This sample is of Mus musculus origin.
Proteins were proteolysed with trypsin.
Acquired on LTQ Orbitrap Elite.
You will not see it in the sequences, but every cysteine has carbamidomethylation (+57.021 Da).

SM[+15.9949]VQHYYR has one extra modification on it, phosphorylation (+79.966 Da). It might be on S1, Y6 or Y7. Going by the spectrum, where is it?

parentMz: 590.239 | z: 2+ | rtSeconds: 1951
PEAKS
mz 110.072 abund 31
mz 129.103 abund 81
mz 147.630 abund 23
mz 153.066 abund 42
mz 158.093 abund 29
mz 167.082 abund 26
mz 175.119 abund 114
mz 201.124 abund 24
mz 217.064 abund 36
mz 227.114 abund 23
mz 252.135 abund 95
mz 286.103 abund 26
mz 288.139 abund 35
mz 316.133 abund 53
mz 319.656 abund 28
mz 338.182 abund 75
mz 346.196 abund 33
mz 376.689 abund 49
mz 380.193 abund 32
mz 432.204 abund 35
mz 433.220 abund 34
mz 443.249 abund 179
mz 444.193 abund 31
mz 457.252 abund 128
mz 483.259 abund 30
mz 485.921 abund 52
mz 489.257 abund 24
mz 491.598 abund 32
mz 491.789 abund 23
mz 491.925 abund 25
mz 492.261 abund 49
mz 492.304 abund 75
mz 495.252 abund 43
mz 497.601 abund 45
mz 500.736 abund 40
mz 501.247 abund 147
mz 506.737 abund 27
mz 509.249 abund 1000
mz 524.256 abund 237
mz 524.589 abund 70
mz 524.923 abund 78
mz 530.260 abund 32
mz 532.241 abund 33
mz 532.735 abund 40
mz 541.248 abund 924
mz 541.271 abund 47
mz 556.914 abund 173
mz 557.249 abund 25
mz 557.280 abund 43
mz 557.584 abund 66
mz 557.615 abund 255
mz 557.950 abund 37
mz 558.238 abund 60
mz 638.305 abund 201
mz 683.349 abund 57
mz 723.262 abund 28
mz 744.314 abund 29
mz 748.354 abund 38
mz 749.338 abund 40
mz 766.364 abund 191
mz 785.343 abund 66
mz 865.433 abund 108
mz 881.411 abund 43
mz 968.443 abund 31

Ion(s) y3+ at 501.247, y4+ at 638.305 and y5+ at 766.364: match for S1, no match for Y6. Fits S1, not Y7: y3+ at 501.247, y4+ at 638.305 and y5+ at 766.364. The modification is on S1: S[+79.9663]M[+15.9949]VQHYYR.

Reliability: very strong
Peak assignments: 541.248 = parent-H3PO4++ | 638.305 = y4+ | 766.364 = y5+ | 501.247 = y3+ | 175.119 = y1+ | 865.433 = y6+ | 338.182 = y2+ | 558.238 = parent-CH4SO++ | 316.133 = b3-H3PO4+ | 749.338 = y5-NH3+ | 217.064 = b2-H3PO4+ | 433.220 = y6++ | 110.072 = imm. H | 444.193 = b4-H3PO4+ | 158.093 = y1-NH3+ | 744.314 = b6-H3PO4+ | 319.656 = y4++ | 506.737 = y7++